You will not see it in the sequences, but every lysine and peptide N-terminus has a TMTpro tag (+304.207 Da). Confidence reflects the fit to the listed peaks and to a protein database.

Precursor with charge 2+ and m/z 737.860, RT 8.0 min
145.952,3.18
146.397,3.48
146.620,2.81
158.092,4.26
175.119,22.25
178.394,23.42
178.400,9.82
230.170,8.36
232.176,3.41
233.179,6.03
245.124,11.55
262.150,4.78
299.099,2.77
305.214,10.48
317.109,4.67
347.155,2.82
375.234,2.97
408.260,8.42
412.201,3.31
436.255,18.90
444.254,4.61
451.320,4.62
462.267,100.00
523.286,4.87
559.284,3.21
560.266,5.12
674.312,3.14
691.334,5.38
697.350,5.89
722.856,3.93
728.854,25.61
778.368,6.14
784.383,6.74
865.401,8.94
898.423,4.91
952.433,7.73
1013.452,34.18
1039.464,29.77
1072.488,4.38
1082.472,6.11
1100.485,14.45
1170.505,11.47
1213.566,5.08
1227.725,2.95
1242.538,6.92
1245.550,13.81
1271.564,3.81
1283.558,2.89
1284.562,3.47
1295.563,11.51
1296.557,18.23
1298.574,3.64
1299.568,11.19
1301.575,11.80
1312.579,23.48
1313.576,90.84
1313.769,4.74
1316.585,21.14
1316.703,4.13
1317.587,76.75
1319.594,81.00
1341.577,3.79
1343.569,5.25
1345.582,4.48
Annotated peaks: y1-NH3 at 158.092, y1 at 175.119, y2-NH3 at 245.124, y2 at 262.150, cleaved tag at 305.214, int(SGGD) at 317.109, y3 at 375.234, a1 at 408.260, b1 at 436.255, y4-H2O at 444.254, y4 at 462.267, b2 at 523.286, y5-H2O at 559.284, y5-NH3 at 560.266, y7-NH3 at 674.312, y7 at 691.334, b4 at 697.350, p-H2O 2+ at 728.854, y8 at 778.368, b5 at 784.383, y9 at 865.401, b7 at 898.423, y10 at 952.433, b8 at 1013.452, y11 at 1039.464, a9 at 1072.488, b9-H2O at 1082.472, b9 at 1100.485, b10 at 1213.566
Putative IDs: {"MSSSSGGDSISR": "firm, 99%"}
Molecular formula: C51[13C]7H100N16[15N]2O24S
Calculated monoisotopic mass: 1473.7054 Da
Intensity explained: 43%
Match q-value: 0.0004
Source protein: mRNA stability protein IGO2 (IGO2, Q9P305)
Organism: Saccharomyces cerevisiae
Precursor neutral mass: 1473.705 Da
Order taken from the database: none

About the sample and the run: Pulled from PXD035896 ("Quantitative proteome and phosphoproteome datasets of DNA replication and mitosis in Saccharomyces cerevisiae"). Taxonomy: Saccharomyces cerevisiae. The sample: strain: W303; material: cells; genotype: wild type; medium: YEPD (yeast extract, peptone, glucose); method: TMT isobaric labelling. Proteins were proteolysed with trypsin. Fragmentation technique: HCD.